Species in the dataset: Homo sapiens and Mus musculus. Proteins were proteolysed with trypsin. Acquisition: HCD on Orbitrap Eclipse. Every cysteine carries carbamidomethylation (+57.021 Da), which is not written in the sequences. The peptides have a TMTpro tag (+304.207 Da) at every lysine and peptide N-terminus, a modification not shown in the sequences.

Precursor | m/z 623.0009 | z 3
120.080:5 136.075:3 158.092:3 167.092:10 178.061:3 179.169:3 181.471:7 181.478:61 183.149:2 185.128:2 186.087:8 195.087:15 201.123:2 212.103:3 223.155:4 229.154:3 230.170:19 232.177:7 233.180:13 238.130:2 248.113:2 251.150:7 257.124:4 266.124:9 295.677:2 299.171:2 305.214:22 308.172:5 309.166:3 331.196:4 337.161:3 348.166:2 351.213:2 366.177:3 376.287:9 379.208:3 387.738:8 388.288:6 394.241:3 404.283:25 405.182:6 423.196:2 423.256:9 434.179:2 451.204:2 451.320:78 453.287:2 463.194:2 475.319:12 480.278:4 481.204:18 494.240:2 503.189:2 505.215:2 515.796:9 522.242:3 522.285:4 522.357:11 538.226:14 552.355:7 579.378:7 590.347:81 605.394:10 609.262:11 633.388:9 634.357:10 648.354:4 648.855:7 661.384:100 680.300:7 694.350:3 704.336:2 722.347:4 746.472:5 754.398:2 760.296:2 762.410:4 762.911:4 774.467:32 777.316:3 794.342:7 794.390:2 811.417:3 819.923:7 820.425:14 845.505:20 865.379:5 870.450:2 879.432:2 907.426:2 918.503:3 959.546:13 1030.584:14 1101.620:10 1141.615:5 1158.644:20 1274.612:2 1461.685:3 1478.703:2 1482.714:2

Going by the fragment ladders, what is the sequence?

For precursor m/z 623.0009 and charge 3+: neutral mass 1865.981 Da.

b series, read from the N-terminus, starting from a proton (1.007):
b1 404.283: +403.276 = V with the terminal +304.21
b2 475.319: +71.036 = A
b3 590.347: +115.028 = D
b4 661.384: +71.037 = A
b5 774.467: +113.083 = L/I
b6 845.505: +71.038 = A
b7 959.546: +114.041 = N
b8 1030.584: +71.038 = A
b9 1101.620: +71.036 = A
b10 1158.644: +57.024 = G
Interval from the last b ion to the full peptide (MH+ less H2O): 690.33 = a gap, not read here

Partial sequence: VADALANAAG[690.33]. Each L may be isoleucine.

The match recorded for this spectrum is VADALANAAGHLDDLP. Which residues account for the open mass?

- HLDDLP: calculated 690.334, observed 690.33
The whole peptide comes to 1865.981 Da, against 1865.981 measured.

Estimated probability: 99%
Fragment annotation:
229.154	y2+ +LP
404.283	b1+ +V
475.319	b2+ +A
590.347	b3+ +D
661.384	b4+ +A
774.467	b5+ +L
845.505	b6+ +A
959.546	b7+ +N
1030.584	b8+ +A
1101.620	b9+ +A
1158.644	b10+ +G
648.354	b11++ +H
762.410	b13++ +LD
819.923	b14++ +D
1141.615	b10-NH3+
811.417	b14-NH3++
376.287	a1+
633.388	a4+
746.472	a5+
257.124	int ANA
266.124	int AGH
299.171	int LAN
308.172	int GHL
337.161	int AAGH
366.177	int HLD
379.208	int AGHL
423.196	int GHLD
481.204	int HLDD
305.214	tag ion
762.911	b13++ 13C